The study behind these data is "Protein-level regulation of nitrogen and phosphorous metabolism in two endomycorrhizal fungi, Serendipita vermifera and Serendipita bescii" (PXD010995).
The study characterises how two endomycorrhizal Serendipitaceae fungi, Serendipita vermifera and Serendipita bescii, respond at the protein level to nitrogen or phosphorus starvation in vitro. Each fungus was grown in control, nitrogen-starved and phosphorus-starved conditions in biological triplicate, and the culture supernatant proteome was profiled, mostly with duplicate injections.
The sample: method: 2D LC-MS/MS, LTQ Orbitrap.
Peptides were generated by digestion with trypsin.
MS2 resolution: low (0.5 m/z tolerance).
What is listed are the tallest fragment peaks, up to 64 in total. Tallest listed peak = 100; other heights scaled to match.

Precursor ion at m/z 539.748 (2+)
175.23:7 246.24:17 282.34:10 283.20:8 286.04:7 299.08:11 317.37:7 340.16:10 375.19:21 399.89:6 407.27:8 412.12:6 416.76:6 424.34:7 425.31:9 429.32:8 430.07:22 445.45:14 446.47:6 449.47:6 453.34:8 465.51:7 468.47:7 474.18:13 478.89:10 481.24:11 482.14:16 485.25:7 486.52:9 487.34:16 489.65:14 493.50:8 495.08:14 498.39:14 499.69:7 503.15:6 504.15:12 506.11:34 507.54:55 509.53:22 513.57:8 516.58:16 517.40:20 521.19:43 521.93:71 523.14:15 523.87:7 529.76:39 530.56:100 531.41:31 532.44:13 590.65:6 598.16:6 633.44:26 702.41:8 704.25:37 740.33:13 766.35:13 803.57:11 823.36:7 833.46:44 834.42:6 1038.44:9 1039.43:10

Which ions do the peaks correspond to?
{"y1": 175.23, "y4": 445.45, "y6": 633.44, "y7": 704.25, "y8": 833.46, "b3": 375.19, "b5": 503.15, "b4-NH3": 429.32, "b5-H2O": 485.25, "y2 or b2": 246.24, "precursor-H2O^2+": 530.56, "y4 iso1": 446.47, "y8 iso1": 834.42}

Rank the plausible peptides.
NMEAGMQAAR - 0.99

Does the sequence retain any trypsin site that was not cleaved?
No site was missed.

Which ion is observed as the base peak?
The ion observed at m/z 530.56 is precursor-H2O^2+. It represents the whole peptide after loss of water.

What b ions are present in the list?
b3 and b5.